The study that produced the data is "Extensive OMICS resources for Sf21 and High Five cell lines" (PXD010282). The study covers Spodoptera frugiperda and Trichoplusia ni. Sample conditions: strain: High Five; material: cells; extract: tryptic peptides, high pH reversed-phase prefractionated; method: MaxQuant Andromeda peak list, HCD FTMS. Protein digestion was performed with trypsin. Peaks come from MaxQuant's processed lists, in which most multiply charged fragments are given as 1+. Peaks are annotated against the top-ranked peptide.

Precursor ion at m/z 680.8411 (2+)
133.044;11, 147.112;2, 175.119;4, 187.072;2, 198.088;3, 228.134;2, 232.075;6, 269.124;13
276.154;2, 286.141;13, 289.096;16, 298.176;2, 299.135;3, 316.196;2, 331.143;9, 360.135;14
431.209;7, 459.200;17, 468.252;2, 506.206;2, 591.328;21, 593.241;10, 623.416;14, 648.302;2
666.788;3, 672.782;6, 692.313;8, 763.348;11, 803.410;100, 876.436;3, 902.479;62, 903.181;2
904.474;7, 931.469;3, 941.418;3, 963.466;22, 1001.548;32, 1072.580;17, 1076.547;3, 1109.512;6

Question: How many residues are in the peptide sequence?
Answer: Its length is 13 residues.

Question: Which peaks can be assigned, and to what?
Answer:
175.12	y1
591.33	y5
803.41	y7
902.48	y8
1001.55	y9
1072.58	y10
289.10	b3
360.14	b4
459.20	b5
431.21	a5
187.07	internal DA
232.08	internal AC[+57.0215]
331.14	internal C[+57.0215]AV
133.04	imm C(cam)

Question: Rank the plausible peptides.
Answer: GAC[+57.0215]AVVPDAMTLR
Chance of being right: 0.99